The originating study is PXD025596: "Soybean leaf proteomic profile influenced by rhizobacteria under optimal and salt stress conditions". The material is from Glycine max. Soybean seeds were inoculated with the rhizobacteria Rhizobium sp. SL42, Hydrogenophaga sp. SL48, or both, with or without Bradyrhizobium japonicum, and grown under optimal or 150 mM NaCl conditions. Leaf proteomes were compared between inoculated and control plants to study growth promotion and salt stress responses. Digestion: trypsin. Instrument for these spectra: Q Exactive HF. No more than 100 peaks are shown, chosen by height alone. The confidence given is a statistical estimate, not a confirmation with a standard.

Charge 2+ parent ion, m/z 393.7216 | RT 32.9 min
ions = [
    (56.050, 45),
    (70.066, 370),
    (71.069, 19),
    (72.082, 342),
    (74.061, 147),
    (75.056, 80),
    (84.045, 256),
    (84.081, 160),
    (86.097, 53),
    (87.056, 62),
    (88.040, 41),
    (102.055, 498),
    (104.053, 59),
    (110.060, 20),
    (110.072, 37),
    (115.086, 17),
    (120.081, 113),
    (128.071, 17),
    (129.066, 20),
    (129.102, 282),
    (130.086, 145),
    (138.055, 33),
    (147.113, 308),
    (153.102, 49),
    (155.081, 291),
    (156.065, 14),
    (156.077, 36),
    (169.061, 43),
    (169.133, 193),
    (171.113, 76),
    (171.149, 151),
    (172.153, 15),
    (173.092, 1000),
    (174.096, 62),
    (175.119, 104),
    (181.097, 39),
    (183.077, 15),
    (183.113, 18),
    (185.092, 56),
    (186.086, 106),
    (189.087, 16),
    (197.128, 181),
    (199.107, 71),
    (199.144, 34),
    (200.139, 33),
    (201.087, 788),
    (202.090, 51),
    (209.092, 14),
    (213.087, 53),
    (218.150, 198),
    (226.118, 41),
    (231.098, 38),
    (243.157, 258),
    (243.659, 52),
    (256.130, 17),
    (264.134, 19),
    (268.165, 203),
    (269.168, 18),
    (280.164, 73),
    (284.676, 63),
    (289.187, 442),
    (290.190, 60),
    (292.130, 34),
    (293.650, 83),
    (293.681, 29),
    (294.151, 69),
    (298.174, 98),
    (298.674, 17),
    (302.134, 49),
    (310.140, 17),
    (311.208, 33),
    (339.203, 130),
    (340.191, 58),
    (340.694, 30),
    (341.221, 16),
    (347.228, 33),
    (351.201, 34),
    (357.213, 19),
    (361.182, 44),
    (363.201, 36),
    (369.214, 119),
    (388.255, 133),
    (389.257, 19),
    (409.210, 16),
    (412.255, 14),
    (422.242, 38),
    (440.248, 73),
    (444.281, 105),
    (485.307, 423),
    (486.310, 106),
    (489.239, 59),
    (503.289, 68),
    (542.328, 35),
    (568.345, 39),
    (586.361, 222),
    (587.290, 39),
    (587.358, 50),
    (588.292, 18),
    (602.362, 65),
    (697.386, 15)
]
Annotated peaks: y1 +K 147.113, y2 +A 218.150, y3 +A 289.187, y4 +V 388.255, y5 +P 485.307, y5(2+) 243.157, y6 +T 586.361, y6(2+) 293.681, b2 +AE 201.087, b3 +T 302.134, y1-H2O 129.102, y1-NH3 130.086, y2-H2O 200.139, y6-H2O 568.345, y6-H2O(2+) 284.676, y7-H2O 697.386, b2-H2O 183.077, a2 173.092, int. PV-CO 169.133, int. VA 171.113, int. TP-H2O 181.097, int. PV 197.128, int. TP 199.107, int. ET-H2O 213.087, int. ET 231.098, int. PVA 268.165, int. TPV-H2O 280.164, int. TPV 298.174, int. PVAA 339.203, int. TPVA 369.214, immonium P 70.066, immonium V 72.082, immonium T 74.061, immonium E-H2O 84.045, immonium K-NH3 84.081, immonium E 102.055, immonium P isotope 71.069, a2 isotope 174.096, b2 isotope 202.090, y5(2+) isotope 243.659, int. PVA isotope 269.168, y3 isotope 290.190, y4 isotope 389.257, y5 isotope 486.310
Candidate peptides:
1. AETPVAAK - 99%
Modified residues: none
Monoisotopic mass: 785.4283 Da
Error: +0.4 ppm
Intensity explained: 74%
Bonds covered: 6 of 7
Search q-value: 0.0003
Observed mass: 785.429 Da
Residues whose order the peaks leave open: A1-E2